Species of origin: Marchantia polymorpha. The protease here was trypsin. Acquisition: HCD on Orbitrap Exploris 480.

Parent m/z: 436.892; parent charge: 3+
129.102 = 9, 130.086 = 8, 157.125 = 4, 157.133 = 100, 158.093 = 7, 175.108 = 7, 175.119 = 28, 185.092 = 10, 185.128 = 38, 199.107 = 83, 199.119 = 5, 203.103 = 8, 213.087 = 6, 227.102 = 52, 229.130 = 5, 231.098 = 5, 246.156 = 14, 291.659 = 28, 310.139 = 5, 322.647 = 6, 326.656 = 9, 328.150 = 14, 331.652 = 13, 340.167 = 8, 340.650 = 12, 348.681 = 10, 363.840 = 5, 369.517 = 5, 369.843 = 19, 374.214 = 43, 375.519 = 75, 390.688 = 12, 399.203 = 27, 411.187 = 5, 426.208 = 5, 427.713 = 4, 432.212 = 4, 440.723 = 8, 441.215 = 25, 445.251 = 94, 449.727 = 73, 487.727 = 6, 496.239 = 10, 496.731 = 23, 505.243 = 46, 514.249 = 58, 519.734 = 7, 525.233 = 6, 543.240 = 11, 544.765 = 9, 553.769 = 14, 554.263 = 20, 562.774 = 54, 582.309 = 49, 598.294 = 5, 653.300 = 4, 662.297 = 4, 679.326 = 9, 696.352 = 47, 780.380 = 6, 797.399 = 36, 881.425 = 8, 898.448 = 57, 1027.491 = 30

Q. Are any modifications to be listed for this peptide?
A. No, none.

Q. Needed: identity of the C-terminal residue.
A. It is arginine (R).

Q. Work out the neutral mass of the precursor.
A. The neutral mass is 1307.654 Da, from (m/z − 1.00728) × 3.

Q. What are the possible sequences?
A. {"LAPETTNHAQAR": "99%"}

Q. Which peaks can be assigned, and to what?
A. 175.119 y1; 246.156 y2; 374.214 y3; 445.251 y4; 582.309 y5; 291.659 y5++; 696.352 y6; 348.681 y6++; 797.399 y7; 399.203 y7++; 898.448 y8; 449.727 y8++; 1027.491 y9; 514.249 y9++; 562.774 y10++; 375.519 y10+++; 598.294 y11++; 185.128 b2; 158.093 y1-NH3; 229.130 y2-NH3; 679.326 y6-NH3; 340.167 y6-NH3++; 780.380 y7-NH3; 390.688 y7-NH3++; 881.425 y8-NH3; 440.723 y8-H2O++; 441.215 y8-NH3++; 505.243 y9-H2O++; 553.769 y10-H2O++; 554.263 y10-NH3++; 157.133 a2; 175.108 internal TT-CO; 185.092 internal TT-H2O; 199.107 internal PE-CO; 203.103 internal TT; 213.087 internal ET-H2O; 227.102 internal PE; 231.098 internal ET; 310.139 internal PET-H2O; 328.150 internal PET; 543.240 internal PETTN